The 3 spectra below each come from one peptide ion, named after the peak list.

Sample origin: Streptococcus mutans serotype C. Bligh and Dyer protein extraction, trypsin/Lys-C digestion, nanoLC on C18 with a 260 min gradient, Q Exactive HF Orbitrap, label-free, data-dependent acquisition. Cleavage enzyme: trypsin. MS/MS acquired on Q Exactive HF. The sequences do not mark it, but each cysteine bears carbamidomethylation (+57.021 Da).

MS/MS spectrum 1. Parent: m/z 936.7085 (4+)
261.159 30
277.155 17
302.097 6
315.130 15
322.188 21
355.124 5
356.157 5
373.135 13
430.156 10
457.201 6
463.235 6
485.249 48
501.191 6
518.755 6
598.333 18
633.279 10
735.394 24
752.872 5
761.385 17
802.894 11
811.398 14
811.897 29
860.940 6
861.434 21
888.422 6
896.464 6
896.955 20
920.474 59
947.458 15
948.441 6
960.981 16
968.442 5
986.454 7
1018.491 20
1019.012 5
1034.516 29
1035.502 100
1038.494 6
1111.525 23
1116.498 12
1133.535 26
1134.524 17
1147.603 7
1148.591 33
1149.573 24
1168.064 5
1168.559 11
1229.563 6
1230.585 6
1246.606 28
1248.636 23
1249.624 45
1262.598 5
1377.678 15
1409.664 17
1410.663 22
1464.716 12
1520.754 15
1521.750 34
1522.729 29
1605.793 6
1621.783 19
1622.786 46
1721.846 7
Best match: FIENEEGKWLYLGEDGAAVTGSQTIN(+0.98)GQHLYFR
Estimated confidence: probable, 95%
Modified residues: deamidation on N26
Formula: C169H247N43O54
Theoretical neutral mass: 3742.7904 Da
Share of listed intensity explained: 82%
Source protein: Glucosyltransferase-I (gtfB, P08987)
Neutral mass: 3742.805 Da
Peak assignments: 322.188 (y2) | 485.249 (y3) | 598.333 (y4) | 735.394 (y5) | 920.474 (y7) | 1035.502 (y8) | 1148.591 (y9) | 1249.624 (y10) | 1377.678 (y11) | 1464.716 (y12) | 1521.750 (y13) | 761.385 (y13++) | 1622.786 (y14) | 811.897 (y14++) | 1721.846 (y15) | 861.434 (y15++) | 896.955 (y16++) | 960.981 (y18++) | 1018.491 (y19++) | 1111.525 (y21++) | 1168.064 (y22++) | 261.159 (b2) | 633.279 (b5) | 947.458 (b8) | 1133.535 (b9) | 1246.606 (b10) | 1409.664 (b11) | 1522.729 (b12) | 1605.793 (y14-NH3) | 802.894 (y14-H2O++) | 888.422 (y16-NH3++) | 1116.498 (b9-NH3) | 1229.563 (b10-NH3) | 752.872 (b12-H2O++) | 1621.783 (b30-NH3++) | 277.155 (internal-LY) | 302.097 (internal-GED) | 315.130 (internal-DGAA) | 355.124 (internal-ENE-H2O) | 373.135 (internal-ENE) | 430.156 (internal-NEEG) | 463.235 (internal-WLY) | 1168.559 (y22++ M+1) | 1410.663 (b11 M+1)

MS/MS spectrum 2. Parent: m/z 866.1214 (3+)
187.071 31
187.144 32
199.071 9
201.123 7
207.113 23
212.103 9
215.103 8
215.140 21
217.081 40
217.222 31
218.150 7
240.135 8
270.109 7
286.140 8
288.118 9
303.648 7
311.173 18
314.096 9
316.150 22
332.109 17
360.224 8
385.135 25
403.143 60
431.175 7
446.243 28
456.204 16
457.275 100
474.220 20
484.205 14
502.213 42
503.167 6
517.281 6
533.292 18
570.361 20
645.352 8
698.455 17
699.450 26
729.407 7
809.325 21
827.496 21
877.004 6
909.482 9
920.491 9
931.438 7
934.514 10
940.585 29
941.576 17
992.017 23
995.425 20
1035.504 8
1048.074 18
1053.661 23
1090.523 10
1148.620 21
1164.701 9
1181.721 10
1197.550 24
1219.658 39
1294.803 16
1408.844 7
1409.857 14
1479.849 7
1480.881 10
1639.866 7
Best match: ADTDVIDDSNAANLQILEKLPNVK
Estimated confidence: confident, 99%
Modified residues: none
Formula: C111H186N30O41
Theoretical neutral mass: 2595.3392 Da
Share of listed intensity explained: 54%
Source protein: Glucosyltransferase-I (gtfB, P08987)
Neutral mass: 2595.342 Da
Peak assignments: 360.224 (y3) | 457.275 (y4) | 570.361 (y5) | 698.455 (y6) | 827.496 (y7) | 940.585 (y8) | 1053.661 (y9) | 1181.721 (y10) | 1294.803 (y11) | 1408.844 (y12) | 1048.074 (y19++) | 187.071 (b2) | 288.118 (b3) | 403.143 (b4) | 502.213 (b5) | 1164.701 (y10-NH3) | 270.109 (b3-H2O) | 385.135 (b4-H2O) | 484.205 (b5-H2O) | 474.220 (a5) | 199.071 (internal-DT-H2O) | 212.103 (internal-PN) | 215.103 (internal-DV) | 217.081 (internal-DT) | 311.173 (internal-PNV) | 314.096 (internal-DTD-H2O) | 316.150 (internal-TDV) | 332.109 (internal-DTD) | 431.175 (internal-DTDV)

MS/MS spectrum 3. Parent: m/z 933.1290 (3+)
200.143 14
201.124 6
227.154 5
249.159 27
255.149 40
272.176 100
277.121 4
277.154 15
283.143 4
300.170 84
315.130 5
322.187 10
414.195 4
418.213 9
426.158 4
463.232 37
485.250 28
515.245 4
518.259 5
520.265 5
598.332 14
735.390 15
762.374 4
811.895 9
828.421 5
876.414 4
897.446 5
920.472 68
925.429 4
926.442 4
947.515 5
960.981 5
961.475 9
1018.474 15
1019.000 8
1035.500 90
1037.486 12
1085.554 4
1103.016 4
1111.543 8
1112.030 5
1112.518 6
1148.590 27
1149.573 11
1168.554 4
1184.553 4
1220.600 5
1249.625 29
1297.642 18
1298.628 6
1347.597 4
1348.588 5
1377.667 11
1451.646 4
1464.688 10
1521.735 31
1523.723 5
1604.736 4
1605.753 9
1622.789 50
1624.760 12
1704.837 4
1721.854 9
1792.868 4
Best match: WLYLGEDGAAVTGSQTIN(+0.98)GQHLYFR
Estimated confidence: confident, 99%
Modified residues: deamidation on N18
Formula: C127H185N33O39
Theoretical neutral mass: 2796.3507 Da
Share of listed intensity explained: 77%
Source protein: Glucosyltransferase-I (gtfB, P08987)
Neutral mass: 2796.365 Da
Peak assignments: 322.187 (y2) | 485.250 (y3) | 598.332 (y4) | 735.390 (y5) | 920.472 (y7) | 1035.500 (y8) | 518.259 (y8++) | 1148.590 (y9) | 1249.625 (y10) | 1377.667 (y11) | 1521.735 (y13) | 1622.789 (y14) | 811.895 (y14++) | 1721.854 (y15) | 1792.868 (y16) | 960.981 (y18++) | 300.170 (b2) | 463.232 (b3) | 762.374 (b6) | 1018.474 (y8-NH3) | 1605.753 (y14-NH3) | 1704.837 (y15-NH3) | 1103.016 (y21-NH3++) | 1297.642 (y24-NH3++) | 272.176 (a2) | 201.124 (internal-VT) | 249.159 (internal-LY-CO) | 277.154 (internal-LY) | 315.130 (internal-DGAA) | 414.195 (internal-IN(+0.98)GQ) | 961.475 (y18++ M+1)